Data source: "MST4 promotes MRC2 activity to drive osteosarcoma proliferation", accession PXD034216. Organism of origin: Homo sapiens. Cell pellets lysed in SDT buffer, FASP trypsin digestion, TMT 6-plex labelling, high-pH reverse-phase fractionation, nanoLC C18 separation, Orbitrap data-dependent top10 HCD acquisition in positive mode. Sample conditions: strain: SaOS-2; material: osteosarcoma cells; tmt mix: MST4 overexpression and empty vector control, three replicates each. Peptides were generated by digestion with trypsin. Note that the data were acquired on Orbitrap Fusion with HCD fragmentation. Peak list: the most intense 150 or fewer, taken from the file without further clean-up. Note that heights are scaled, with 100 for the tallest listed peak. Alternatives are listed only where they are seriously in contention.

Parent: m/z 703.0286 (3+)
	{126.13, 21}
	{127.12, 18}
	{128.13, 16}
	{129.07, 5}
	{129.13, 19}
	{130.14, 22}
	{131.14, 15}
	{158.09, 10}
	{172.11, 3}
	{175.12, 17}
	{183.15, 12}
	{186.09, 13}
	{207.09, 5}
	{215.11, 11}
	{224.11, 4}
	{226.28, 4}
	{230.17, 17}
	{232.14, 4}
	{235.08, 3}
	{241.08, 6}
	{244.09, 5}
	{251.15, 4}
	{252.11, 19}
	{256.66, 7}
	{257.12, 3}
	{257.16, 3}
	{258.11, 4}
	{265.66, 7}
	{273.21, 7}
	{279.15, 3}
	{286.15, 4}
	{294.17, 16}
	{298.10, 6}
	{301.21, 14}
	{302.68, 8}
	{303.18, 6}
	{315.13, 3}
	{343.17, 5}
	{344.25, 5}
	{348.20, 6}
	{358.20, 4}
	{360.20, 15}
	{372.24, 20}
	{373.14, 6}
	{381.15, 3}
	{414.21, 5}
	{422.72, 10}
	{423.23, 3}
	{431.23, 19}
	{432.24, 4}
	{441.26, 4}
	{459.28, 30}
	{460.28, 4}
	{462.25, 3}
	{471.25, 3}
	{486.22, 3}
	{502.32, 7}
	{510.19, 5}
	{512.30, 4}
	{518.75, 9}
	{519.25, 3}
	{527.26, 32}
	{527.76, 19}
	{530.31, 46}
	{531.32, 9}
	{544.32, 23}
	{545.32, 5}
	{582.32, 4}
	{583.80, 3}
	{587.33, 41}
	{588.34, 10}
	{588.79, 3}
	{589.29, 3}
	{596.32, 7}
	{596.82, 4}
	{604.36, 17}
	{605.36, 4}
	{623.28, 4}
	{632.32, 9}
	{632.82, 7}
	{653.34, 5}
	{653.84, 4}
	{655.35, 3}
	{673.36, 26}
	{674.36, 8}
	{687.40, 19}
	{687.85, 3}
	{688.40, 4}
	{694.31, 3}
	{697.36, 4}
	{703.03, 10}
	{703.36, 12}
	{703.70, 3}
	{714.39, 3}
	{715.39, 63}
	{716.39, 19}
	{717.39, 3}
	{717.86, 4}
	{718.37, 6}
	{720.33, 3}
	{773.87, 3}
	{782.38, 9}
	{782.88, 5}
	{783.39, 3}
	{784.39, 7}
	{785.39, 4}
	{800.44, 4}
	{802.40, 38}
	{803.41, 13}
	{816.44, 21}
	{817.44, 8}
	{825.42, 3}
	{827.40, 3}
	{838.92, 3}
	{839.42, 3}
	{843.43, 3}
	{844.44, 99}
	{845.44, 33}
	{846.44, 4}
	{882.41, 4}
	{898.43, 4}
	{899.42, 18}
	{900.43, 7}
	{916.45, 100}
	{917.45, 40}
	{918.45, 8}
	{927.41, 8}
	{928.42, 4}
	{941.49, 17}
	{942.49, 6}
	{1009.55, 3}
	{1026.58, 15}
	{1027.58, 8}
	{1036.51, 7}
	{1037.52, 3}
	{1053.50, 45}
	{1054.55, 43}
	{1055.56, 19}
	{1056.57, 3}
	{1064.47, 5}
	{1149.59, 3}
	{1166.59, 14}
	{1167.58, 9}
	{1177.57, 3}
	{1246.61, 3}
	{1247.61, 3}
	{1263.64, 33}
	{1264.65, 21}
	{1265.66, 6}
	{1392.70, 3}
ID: [+229.1629]-AASAGQEPLHNEELAGAGR
Reliability: 0.99
Modifications: a TMT 6/10/11-plex tag on the N-terminus | Molecular formula: C85[13C]4H144N27[15N]O31 | Monoisotopic mass: 2106.0657 Da | Explained intensity: 83% | Bond coverage: 18 of 18 | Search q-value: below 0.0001 | Taxon: Homo sapiens
Annotation: 126.13 reporter; 127.12 reporter; 128.13 reporter; 129.07 int. AG; 129.13 reporter; 130.14 reporter; 131.14 reporter; 158.09 y1-NH3; 175.12 y1; 186.09 int. GQ; 215.11 y2-NH3; 224.11 int. HN-CO; 230.17 cleaved tag; 232.14 y2; 244.09 int. NE; 251.15 int. LH; 252.11 int. HN; 257.12 int. AGQ; 258.11 int. QE; 273.21 a1; 286.15 y3-NH3; 301.21 b1; 303.18 y3; 315.13 int. GQE; 343.17 y4-NH3; 344.25 a2; 348.20 int. PLH; 360.20 y4; 372.24 b2; 373.14 int. NEE; 414.21 y5-NH3; 431.23 y5; 432.24 y5 M+1; 441.26 b3-H2O; 459.28 b3; 460.28 b3 M+1; 462.25 int. PLHN; 486.22 int. NEEL; 502.32 a4; 510.19 int. HNEE; 512.30 b4-H2O; 518.75 y10-NH3 2+; 519.25 y10-NH3 2+ M+1; 527.26 y10 2+; 527.76 y10 2+ M+1; 530.31 b4; 531.32 b4 M+1; 544.32 y6; 545.32 y6 M+1; 583.80 y11 2+; 587.33 b5; 588.34 b5 M+1; 596.32 b10 2+; 596.82 b10 2+ M+1; 632.32 y12 2+; 632.82 y12 2+ M+1; 653.34 b11 2+; 653.84 b11 2+ M+1; 655.35 y7-H2O; 673.36 y7; 674.36 y7 M+1; 687.40 a6; 687.85 y13-H2O 2+; 688.40 a6 M+1; 697.36 p-NH3 3+; 703.03 p 3+; 703.36 p 3+ M+1; 715.39 b6; 716.39 b6 M+1; 717.39 b6 M+2; 717.86 b12 2+; 720.33 int. PLHNEE; 773.87 b13-NH3 2+; 782.38 b13 2+; 782.88 b13 2+ M+1; 783.39 b13 2+ M+2; 784.39 y8-H2O; 785.39 y8-H2O M+1; 802.40 y8; 803.41 y8 M+1; 816.44 a7; 817.44 a7 M+1; 827.40 b7-NH3; 838.92 b14 2+; 839.42 b14 2+ M+1; 844.44 b7; 845.44 b7 M+1; 846.44 b7 M+2; 898.43 y9-H2O; 899.42 y9-NH3; 900.43 y9-NH3 M+1; 916.45 y9; 917.45 y9 M+1; 918.45 y9 M+2; 941.49 b8; 942.49 b8 M+1; 1053.50 y10; 1166.59 y11; 1167.58 y11 M+1; 1246.61 y12-NH3; 1247.61 y12-NH3 M+1; 1263.64 y12; 1264.65 y12 M+1; 1265.66 y12 M+2; 1392.70 y13